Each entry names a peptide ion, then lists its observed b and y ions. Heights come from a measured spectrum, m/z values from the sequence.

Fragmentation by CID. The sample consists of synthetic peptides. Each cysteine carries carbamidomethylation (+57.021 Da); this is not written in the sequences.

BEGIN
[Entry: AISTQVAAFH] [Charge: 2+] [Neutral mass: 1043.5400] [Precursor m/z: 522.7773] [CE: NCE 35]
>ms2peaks
(156.077, 3.06) y_1+
(185.128, 14.40) b_2+
(272.160, 4.94) b_3+
(272.648, 4.94) y_5++
(303.145, 8.31) y_2+
(374.182, 52.25) y_3+
(387.201, 1.91) y_7++
(445.219, 35.91) y_4+
(487.259, 6.02) y_9++
(501.267, 14.27) b_5+
(544.288, 34.50) y_5+
(600.335, 19.08) b_6+
(671.372, 37.92) b_7+
(672.346, 28.00) y_6+
(742.409, 6.63) b_8+
(773.394, 14.44) y_7+
(860.426, 100.00) y_8+
(889.478, 5.04) b_9+
(973.510, 0.11) y_9+
END

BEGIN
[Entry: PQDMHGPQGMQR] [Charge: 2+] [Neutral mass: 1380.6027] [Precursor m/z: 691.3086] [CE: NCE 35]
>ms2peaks
(226.119, 4.78) b_2+
(303.178, 2.63) y_2+
(341.146, 29.25) b_3+
(382.163, 0.26) b_7++
(387.190, 0.24) y_7++
(434.218, 2.24) y_3+
(446.193, 1.23) b_8++
(455.719, 7.43) y_8++
(472.186, 8.64) b_4+
(491.239, 13.50) y_4+
(521.240, 8.48) y_9++
(540.224, 3.61) b_10++
(578.753, 22.53) y_10++
(604.253, 2.03) b_11++
(609.245, 43.48) b_5+
(619.298, 2.21) y_5+
(642.782, 8.44) y_11++
(666.266, 22.63) b_6+
(716.351, 31.67) y_6+
(773.372, 100.00) y_7+
(891.378, 8.99) b_8+
(910.431, 44.58) y_8+
(948.399, 2.44) b_9+
(1041.472, 29.32) y_9+
(1079.440, 4.76) b_10+
(1156.499, 18.53) y_10+
(1207.498, 7.82) b_11+
(1284.557, 0.96) y_11+
END

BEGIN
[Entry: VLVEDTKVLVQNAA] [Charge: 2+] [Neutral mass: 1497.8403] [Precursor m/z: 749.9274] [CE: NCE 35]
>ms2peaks
(213.160, 0.56) b_2+
(275.135, 5.43) y_3+
(312.228, 1.59) b_3+
(393.224, 0.35) b_7++
(403.194, 19.23) y_4+
(421.758, 0.03) y_8++
(441.271, 1.72) b_4+
(472.282, 1.36) y_9++
(499.300, 0.79) b_9++
(502.262, 23.32) y_5+
(556.298, 2.74) b_5+
(594.317, 0.51) y_11++
(612.864, 4.39) b_11++
(615.346, 7.50) y_6+
(643.851, 5.77) y_12++
(657.345, 5.16) b_6+
(669.885, 26.00) b_12++
(700.393, 2.65) y_13++
(705.404, 100.00) b_13++
(714.414, 9.94) y_7+
(785.440, 11.82) b_7+
(842.509, 2.47) y_8+
(884.509, 16.19) b_8+
(943.557, 3.48) y_9+
(997.593, 55.96) b_9+
(1058.584, 3.94) y_10+
(1096.661, 59.13) b_10+
(1187.627, 3.85) y_11+
(1224.720, 17.02) b_11+
(1286.695, 2.55) y_12+
(1338.763, 0.55) b_12+
(1399.779, 0.05) y_13+
END